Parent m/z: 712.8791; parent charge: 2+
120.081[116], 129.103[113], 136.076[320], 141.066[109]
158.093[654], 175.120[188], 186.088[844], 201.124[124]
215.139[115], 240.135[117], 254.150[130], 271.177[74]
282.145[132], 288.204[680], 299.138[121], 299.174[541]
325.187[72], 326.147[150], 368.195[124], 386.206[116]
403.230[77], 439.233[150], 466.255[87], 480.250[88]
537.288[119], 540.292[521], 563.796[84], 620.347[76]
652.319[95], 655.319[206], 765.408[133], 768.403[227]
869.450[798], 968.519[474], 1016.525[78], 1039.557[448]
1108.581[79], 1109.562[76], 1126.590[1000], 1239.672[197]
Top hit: NALSAVTIDHDLR
Confidence: 99%
Modified residues: none
Chemical formula: C60H101N19O21
Precursor error: +1.2 ppm
Backbone bonds with an ion: 11 of 12
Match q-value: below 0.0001
Precursor neutral mass: 1423.744 Da
Peak annotations:
y10 1126.590
b2 186.088
y7 869.450
y2 288.204
a2 158.093
b3 299.174
y4 540.292
y8 968.519
y9 1039.557
y6 768.403
y5 655.319
y11 1239.672
y1 175.120
b5-H2O 439.233
b3-NH3 282.145
int. LS 201.124
b4-H2O 368.195
b4 386.206
int. TI 215.139
y10^2 563.796
y10-H2O 1108.581
y3 403.230
y11^2 620.347
y10-NH3 1109.562
a3 271.177

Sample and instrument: The digesting enzyme was trypsin. MS2 fragmentation method: HCD.